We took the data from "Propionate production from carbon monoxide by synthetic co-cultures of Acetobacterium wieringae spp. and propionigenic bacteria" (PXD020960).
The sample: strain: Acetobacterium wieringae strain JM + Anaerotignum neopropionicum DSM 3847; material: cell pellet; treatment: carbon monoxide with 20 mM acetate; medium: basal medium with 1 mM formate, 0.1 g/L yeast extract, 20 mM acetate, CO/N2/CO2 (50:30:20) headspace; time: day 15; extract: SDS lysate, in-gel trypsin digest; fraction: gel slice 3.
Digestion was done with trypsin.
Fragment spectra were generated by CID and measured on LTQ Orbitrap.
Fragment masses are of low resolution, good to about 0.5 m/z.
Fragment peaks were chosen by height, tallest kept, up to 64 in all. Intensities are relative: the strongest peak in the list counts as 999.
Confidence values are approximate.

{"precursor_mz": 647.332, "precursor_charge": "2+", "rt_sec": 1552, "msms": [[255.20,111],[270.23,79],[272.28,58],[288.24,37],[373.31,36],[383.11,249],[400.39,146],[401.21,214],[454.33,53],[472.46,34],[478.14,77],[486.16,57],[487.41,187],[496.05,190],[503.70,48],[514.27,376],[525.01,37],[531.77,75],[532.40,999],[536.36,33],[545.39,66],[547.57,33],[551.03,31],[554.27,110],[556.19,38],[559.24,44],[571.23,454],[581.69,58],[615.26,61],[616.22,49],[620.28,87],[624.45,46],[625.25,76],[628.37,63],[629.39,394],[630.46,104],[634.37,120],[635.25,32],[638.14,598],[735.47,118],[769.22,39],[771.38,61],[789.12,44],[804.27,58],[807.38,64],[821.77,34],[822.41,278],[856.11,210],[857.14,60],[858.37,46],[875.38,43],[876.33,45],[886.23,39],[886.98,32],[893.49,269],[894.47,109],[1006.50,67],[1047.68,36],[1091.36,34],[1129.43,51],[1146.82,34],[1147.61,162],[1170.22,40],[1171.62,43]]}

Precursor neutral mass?
From (m/z − 1.00728) × 2 we get 1292.649 Da.

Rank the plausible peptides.
SVTLASTM[Oxidation]SPGVK
Posterior probability: 90%
Next best: none

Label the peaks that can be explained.
400.39 is y4, 487.41 is y5, 634.37 is y6, 735.47 is y7, 822.41 is y8, 893.49 is y9, 1006.50 is y10, 554.27 is y11^2, 288.24 is b3, 401.21 is b4, 472.46 is b5, 559.24 is b6, 807.38 is b8, 894.47 is b9, 1147.61 is b12, 875.38 is y9-H2O, 270.23 is b3-H2O, 454.33 is b5-H2O, 373.31 is a4, 638.14 is precursor-H2O^2, 635.25 is y6 13C

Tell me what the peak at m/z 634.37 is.
At m/z 634.37: y6, corresponding to the last 6 residues (MSPGVK), charge 1+.

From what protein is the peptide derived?
Large ribosomal subunit protein uL1 (rplA, A0A1F2PE92, Acetobacterium wieringae), residues 211 to 223.

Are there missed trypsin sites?
Missed sites: 0.

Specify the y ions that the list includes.
y4, y5, y6, y7, y8, y9, y10 and y11.